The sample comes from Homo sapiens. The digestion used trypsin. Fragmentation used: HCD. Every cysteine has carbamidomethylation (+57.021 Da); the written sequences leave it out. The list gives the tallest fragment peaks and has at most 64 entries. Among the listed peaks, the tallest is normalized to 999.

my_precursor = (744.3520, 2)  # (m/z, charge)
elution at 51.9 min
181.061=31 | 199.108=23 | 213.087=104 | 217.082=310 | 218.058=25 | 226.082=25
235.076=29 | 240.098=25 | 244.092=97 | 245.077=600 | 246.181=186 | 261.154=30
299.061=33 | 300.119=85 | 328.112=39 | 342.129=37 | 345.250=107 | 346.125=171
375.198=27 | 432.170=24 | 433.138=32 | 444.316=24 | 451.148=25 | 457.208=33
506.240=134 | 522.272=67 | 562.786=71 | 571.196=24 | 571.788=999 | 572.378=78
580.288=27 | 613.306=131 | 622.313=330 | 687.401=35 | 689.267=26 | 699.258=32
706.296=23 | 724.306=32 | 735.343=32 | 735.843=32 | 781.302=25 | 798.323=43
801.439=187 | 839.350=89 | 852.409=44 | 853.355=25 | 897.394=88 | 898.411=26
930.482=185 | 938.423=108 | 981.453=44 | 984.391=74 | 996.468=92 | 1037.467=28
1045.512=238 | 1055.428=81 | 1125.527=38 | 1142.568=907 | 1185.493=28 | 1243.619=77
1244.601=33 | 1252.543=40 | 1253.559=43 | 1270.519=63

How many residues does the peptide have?
13 residues in total.

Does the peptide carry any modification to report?
Yes. To report: deamidation on Q2.

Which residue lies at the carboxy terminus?
Lysine, i.e. K.

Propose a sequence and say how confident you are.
{"DQ[Deamidated]TPDENDQVVVK": "secure"}

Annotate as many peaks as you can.
199.11 is int TP | 213.09 is int PD | 217.08 is a2 | 226.08 is int EN-H2O | 244.09 is int EN | 245.08 is b2 | 246.18 is y2 | 328.11 is b3-H2O | 342.13 is int PDE | 345.25 is y3 | 346.13 is b3 | 444.32 is y4 | 562.79 is y10-H2O²⁺ | 571.20 is int PDEND | 571.79 is y10²⁺ | 572.38 is y5 | 613.31 is y11-H2O²⁺ | 622.31 is y11²⁺ | 687.40 is y6 | 699.26 is int PDENDQ | 735.34 is parent-H2O²⁺ | 735.84 is parent-NH3²⁺ | 801.44 is y7 | 930.48 is y8 | 1045.51 is y9 | 1125.53 is y10-NH3 | 1142.57 is y10 | 1243.62 is y11

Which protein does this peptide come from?
Insulin-like growth factor 2 mRNA-binding protein 3 (IGF2BP3, O00425), residues 526 to 538.

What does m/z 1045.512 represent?
Identity of m/z 1045.512: y9 - the last 9 residues (DENDQVVVK), charge 1+.

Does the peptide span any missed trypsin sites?
None.